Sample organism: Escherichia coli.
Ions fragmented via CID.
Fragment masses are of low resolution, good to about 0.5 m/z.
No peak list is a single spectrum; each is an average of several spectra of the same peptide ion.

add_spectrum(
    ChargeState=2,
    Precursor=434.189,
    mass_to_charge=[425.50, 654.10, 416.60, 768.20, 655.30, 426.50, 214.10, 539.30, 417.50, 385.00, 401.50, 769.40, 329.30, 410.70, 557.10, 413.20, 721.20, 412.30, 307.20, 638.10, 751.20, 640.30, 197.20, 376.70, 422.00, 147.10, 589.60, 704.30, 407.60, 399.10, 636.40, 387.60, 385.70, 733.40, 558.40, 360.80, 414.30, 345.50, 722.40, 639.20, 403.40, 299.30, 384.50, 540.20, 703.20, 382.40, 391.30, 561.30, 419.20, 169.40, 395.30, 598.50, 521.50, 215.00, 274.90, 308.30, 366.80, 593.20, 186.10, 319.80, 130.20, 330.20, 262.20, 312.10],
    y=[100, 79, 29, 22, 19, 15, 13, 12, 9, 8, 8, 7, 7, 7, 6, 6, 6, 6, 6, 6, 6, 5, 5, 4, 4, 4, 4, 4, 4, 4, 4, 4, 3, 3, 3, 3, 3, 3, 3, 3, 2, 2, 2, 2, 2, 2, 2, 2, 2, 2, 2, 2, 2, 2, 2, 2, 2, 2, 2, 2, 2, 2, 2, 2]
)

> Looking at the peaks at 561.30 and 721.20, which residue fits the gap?
Delta = 159.90; match: cysteine (C) with carbamidomethylation (residue mass 160.03).

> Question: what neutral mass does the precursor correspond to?
Result 866.363 Da; calc: (m/z − 1.00728) × 2.

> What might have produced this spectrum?
* VNDTMC(+57.02)K, probability 99%

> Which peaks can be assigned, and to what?
y1 = 147.10, y2 = 307.20, y4 = 539.30, y5 = 654.10, y6 = 768.20, y6^2 = 385.00, b2 = 214.10, b5 = 561.30, b6 = 721.20, b2-17 = 197.20, b4-18 = 412.30, b4-17 = 413.20, b6-18 = 703.20, b6-17 = 704.30, precursor-18^2 = 425.50, y4 iso1 = 540.20

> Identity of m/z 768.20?
You are looking at y6 at m/z 768.20, which corresponds to the last 6 residues (NDTMCK), charge 1+.

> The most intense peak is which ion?
Assignment for m/z 425.50: precursor-18^2, i.e. the whole peptide after loss of water.